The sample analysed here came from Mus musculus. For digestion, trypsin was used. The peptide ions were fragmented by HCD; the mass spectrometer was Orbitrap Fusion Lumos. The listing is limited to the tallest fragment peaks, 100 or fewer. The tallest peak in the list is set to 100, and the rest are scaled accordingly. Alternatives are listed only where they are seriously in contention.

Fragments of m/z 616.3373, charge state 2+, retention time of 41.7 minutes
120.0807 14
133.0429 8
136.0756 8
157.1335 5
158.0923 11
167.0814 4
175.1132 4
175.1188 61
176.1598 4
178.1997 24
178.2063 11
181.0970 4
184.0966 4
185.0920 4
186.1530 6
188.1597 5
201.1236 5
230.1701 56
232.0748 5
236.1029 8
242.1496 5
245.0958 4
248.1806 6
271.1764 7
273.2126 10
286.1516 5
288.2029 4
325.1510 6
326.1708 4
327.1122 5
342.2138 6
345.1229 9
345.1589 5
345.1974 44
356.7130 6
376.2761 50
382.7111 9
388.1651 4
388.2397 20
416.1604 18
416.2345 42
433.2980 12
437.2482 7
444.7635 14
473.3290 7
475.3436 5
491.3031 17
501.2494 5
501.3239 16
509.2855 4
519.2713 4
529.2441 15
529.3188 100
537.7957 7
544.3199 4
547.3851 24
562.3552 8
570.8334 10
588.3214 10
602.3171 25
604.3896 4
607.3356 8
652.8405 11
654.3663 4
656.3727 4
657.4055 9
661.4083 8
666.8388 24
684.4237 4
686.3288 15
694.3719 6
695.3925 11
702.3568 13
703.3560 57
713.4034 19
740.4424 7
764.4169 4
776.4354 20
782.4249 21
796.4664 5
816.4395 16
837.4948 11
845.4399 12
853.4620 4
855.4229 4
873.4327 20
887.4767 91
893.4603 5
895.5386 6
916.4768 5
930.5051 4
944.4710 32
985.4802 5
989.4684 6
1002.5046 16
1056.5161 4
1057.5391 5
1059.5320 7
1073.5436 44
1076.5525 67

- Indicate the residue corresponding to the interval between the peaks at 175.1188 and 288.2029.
  The interval measures 113.0841 and matches leucine or isoleucine (L/I), residue mass 113.0841.

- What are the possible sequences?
  (+229.16)-DALPSC(+57.02)AIR, confident

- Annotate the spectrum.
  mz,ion
133.0429,immonium C(cam)
158.0923,y1-NH3
167.0814,int PS-H2O
175.1188,y1
185.0920,int PS
230.1701,whole tag
232.0748,int C(+57.02)A
271.1764,y2-NH3
288.2029,y2
327.1122,int PSC(+57.02)-H2O
342.2138,y3-NH3
345.1229,int PSC(+57.02)
345.1589,int C(+57.02)AI
345.1974,b1
388.2397,a2
416.1604,int PSC(+57.02)A
416.2345,b2
501.3239,a3
519.2713,y4
529.2441,int PSC(+57.02)AI
529.3188,b3
607.3356,prec-H2O(2+)
686.3288,y6-NH3
695.3925,b5-H2O
703.3560,y6
713.4034,b5
816.4395,y7
845.4399,a6
855.4229,b6-H2O
873.4327,b6
887.4767,y8
916.4768,a7
944.4710,b7